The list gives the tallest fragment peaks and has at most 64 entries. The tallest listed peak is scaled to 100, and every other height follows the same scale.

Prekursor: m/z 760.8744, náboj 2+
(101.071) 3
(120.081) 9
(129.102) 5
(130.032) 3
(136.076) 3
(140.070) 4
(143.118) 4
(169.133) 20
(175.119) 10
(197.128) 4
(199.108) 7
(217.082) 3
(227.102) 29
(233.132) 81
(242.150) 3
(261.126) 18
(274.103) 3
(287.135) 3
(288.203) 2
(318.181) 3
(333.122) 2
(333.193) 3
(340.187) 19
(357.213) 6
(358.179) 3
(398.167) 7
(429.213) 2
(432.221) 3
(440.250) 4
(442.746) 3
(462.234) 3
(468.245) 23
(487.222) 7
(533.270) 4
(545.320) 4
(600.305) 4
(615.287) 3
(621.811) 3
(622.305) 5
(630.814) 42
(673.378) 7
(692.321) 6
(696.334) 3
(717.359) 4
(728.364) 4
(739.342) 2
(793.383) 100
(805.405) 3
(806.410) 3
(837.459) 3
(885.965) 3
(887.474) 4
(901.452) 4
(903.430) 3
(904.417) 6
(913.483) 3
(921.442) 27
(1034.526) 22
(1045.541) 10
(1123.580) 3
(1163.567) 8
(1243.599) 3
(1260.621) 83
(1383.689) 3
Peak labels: 175.119 is y1 +R | 432.221 is y3 +QE | 533.270 is y4 +T | 696.334 is y5 +Y | 793.383 is y6 +P | 921.442 is y7 +Q | 1034.526 is y8 +L | 1163.567 is y9 +E | 1260.621 is y10 +P | 630.814 is y10 2+ | 261.126 is b2 +M[+15.9949]L | 358.179 is b3 +P | 487.222 is b4 +E | 600.305 is b5 +L | 728.364 is b6 +Q | 287.135 is y2-NH3 | 903.430 is y7-H2O | 904.417 is y7-NH3 | 1243.599 is y10-NH3 | 621.811 is y10-H2O 2+ | 622.305 is y10-NH3 2+ | 197.128 is b2-CH4SO | 233.132 is a2 | 199.108 is int PE-CO | 227.102 is int PE | 242.150 is int LQ | 340.187 is int LPE | 468.245 is int PELQ | 101.071 is Q immonium | 136.076 is Y immonium
Call: M[+15.9949]LPELQPYTQER
Assignment confidence: 99%
Lower-ranked matches: n/a
PTMs: oxidation on M1; Formula: C66H105N17O22S; Calculated monoisotopic mass: 1519.7341 Da; Precursor mass error: +0.1 ppm; Explained intensity: 78%; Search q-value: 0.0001; Precursor neutral mass: 1519.734 Da

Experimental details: The peptides come from proteins digested with trypsin. Acquisition details: instrument Orbitrap Exploris 480, fragmentation HCD.